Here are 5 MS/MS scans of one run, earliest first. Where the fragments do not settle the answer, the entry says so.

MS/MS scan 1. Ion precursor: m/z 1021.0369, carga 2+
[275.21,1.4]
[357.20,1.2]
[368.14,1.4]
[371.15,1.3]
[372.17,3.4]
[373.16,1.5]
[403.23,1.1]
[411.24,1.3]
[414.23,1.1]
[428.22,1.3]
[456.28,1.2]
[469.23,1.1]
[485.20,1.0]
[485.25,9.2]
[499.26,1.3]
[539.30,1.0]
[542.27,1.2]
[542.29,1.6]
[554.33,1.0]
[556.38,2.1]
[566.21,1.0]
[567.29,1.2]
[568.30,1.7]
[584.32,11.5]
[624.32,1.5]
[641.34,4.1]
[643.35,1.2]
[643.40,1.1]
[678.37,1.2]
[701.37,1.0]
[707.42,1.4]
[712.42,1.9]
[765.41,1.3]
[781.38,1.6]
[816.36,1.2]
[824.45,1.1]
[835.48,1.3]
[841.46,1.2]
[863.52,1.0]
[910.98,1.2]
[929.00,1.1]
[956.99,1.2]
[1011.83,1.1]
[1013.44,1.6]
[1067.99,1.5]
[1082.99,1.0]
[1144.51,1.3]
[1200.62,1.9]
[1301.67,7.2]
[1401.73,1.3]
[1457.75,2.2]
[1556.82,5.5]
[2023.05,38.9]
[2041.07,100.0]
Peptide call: QGWIVGVTGDGVNDSPALKK - 90%
Mods: none | Mass error: -2.3 ppm | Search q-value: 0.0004 | Measured neutral mass: 2040.059 Da
Interpreted peaks: 275.21 y2, 357.20 internal GWI, 372.17 b3, 485.25 b4, 556.38 y5, 567.29 b5-NH3, 584.32 b5, 624.32 b6-NH3, 641.34 b6, 841.46 b8, 956.99 y19^2, 1200.62 y12, 1301.67 y13, 1457.75 y15, 1556.82 y16, 2041.07 p

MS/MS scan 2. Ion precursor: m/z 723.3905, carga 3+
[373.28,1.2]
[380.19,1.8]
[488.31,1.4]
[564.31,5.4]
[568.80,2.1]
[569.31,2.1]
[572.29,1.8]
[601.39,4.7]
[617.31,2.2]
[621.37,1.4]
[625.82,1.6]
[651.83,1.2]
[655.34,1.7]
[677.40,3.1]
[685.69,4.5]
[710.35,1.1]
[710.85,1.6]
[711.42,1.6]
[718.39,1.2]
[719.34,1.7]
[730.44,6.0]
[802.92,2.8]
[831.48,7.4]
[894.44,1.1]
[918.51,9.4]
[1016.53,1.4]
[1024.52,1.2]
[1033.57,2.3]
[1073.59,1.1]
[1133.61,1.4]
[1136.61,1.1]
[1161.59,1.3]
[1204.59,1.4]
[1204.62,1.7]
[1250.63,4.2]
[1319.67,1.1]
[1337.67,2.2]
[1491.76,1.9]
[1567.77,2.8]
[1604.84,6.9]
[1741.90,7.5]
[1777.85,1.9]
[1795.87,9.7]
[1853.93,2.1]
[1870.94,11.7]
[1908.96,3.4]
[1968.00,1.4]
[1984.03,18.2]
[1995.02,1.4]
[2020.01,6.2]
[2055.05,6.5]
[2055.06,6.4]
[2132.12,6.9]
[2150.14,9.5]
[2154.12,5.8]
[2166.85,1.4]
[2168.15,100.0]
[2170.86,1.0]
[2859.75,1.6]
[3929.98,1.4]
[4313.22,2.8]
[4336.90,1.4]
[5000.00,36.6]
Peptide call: IAIEHIKDDTNSTELDLIK - 99%
Mods: none | Mass error: +5.7 ppm | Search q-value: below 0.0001 | Measured neutral mass: 2167.150 Da
Interpreted peaks: 373.28 y3, 380.19 internal IEH, 488.31 y4, 564.31 b5, 568.80 b10^2, 569.31 b10^2+i, 601.39 y5, 617.31 b11-NH3^2, 625.82 b11^2, 677.40 b6, 685.69 y18^3, 710.85 b13-H2O^2, 730.44 y6, 802.92 y14^2, 831.48 y7, 918.51 y8, 1133.61 y10, 1136.61 b10, 1250.63 b11, 1319.67 b12-H2O, 1337.67 b12, 1491.76 y13, 1567.77 b14, 1604.84 y14, 1741.90 y15, 1777.85 b16-H2O, 1795.87 b16, 1853.93 y16-NH3, 1870.94 y16, 1908.96 b17, 1984.03 y17, 2055.06 y18, 2168.15 p

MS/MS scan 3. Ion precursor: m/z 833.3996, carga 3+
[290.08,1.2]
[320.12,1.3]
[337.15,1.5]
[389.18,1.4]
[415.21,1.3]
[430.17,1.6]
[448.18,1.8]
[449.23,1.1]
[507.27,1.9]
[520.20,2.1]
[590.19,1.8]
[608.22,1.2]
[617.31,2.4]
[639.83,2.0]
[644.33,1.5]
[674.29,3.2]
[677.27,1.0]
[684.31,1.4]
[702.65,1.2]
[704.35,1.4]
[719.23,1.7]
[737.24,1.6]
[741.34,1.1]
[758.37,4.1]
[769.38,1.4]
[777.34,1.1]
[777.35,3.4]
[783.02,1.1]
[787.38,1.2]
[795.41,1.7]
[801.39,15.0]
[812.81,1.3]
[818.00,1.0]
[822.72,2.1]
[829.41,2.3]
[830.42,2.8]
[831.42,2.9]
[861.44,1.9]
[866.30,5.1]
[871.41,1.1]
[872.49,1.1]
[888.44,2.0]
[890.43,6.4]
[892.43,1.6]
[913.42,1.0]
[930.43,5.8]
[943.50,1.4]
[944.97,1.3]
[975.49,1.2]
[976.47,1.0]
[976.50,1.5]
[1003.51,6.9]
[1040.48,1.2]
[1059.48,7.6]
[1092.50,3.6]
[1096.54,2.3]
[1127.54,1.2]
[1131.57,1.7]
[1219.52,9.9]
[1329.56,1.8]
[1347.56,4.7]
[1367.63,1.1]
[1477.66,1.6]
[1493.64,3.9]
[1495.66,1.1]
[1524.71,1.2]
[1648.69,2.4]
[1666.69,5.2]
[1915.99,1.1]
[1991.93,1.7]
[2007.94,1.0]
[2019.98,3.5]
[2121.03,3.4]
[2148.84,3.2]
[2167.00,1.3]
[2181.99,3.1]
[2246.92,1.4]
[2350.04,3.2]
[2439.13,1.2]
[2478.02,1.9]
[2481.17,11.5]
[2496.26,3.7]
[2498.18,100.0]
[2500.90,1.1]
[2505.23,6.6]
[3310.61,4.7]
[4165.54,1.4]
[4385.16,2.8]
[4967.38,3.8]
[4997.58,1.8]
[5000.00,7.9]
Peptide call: RFGQQC[Carbamidomethyl]LIQFEDFANHNAFR - 90%
Mods: carbamidomethylation on C6 | Mass error: +2.4 ppm | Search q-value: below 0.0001 | Measured neutral mass: 2497.177 Da
Interpreted peaks: 389.18 b6^2, 415.21 y7^2, 507.27 y4, 617.31 b5, 639.83 b10^2, 644.33 y5, 684.31 y11^2, 704.35 b11^2, 741.34 y6-NH3, 758.37 y6, 777.35 b6, 829.41 y7, 861.44 y14^2, 890.43 b7, 976.47 y8, 1003.51 b8, 1131.57 b9, 1367.63 y11, 1477.66 y12-H2O, 1495.66 y12, 1991.93 b16, 2498.18 p
Probably mixed in: DGFQC[Carbamidomethyl]EEPDDWLR/2 at m/z 833.85, with 448.18 b4, 801.39 y6, 866.30 b7, 930.43 y7, 1059.48 y8, 1347.56 y10

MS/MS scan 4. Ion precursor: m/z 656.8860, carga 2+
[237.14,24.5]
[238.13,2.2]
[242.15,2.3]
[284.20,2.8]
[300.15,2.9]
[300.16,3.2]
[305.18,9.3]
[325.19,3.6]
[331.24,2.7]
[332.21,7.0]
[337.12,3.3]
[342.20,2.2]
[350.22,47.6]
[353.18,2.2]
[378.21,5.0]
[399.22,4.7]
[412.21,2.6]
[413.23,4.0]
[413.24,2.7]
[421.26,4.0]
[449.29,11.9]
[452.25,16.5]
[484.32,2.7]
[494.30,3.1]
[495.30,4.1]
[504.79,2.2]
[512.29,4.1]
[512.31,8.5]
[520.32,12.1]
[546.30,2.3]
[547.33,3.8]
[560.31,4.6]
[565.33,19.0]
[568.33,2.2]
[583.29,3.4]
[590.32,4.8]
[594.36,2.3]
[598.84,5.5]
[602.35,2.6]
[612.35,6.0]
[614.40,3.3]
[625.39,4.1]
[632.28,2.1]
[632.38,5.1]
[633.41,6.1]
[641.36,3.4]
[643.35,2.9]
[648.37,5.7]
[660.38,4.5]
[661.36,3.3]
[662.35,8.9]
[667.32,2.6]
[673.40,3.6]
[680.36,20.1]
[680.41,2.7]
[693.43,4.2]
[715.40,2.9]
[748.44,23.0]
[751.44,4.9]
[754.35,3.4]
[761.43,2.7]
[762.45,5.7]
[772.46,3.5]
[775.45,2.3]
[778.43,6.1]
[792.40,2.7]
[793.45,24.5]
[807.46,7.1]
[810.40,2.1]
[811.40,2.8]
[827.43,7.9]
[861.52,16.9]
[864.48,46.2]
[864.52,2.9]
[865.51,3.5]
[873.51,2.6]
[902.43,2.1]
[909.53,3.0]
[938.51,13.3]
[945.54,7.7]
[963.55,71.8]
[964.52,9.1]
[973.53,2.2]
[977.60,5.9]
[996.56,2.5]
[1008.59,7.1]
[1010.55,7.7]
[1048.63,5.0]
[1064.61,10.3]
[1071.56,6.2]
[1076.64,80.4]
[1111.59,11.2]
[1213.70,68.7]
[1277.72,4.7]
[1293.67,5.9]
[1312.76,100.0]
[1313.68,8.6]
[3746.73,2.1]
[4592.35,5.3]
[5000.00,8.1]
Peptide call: VHLIGIDIFTGK - 99%
Mods: none | Mass error: +1.8 ppm | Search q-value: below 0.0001 | Measured neutral mass: 1311.757 Da
Interpreted peaks: 237.14 b2, 284.20 internal LIG, 305.18 y3, 332.21 b3-H2O, 342.20 internal IDI, 350.22 b3, 399.22 internal IGID, 421.26 internal HLIG, 452.25 y4, 504.79 b9^2, 520.32 b5, 565.33 y5, 598.84 y11-NH3^2, 633.41 b6, 648.37 p-NH3^2, 662.35 y6-H2O, 680.36 y6, 748.44 b7, 793.45 y7, 861.52 b8, 945.54 y9-H2O, 963.55 y9, 1008.59 b9, 1076.64 y10, 1213.70 y11, 1312.76 p

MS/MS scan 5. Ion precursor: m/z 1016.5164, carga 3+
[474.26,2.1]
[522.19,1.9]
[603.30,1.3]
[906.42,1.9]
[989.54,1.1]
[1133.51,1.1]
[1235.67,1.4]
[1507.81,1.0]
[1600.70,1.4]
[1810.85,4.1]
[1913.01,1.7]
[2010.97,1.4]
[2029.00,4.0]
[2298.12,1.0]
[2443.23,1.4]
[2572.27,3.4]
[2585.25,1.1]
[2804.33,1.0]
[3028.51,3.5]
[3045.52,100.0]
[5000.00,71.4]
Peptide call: KIGYASQGVAFVPISGWHGDNM[Oxidation]IEPTEK - 35%; or KIGYASQGVAFVP[Oxidation]ISGWHGDNMIEPTEK - 15%; or KIGYASQGVAFVPISGW[Oxidation]HGDNMIEPTEK - 5%
Measured neutral mass: 3046.527 Da
Interpreted peaks for the first candidate: 474.26 y4, 603.30 y5

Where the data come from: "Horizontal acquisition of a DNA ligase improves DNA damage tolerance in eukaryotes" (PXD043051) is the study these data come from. Sample source (organism): Adineta vaga. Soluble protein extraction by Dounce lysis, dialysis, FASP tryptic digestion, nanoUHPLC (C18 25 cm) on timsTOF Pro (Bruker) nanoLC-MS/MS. Conditions of this sample: material: whole animal soluble protein extract. enzyme=trypsin. Analysis was carried out on timsTOF Pro.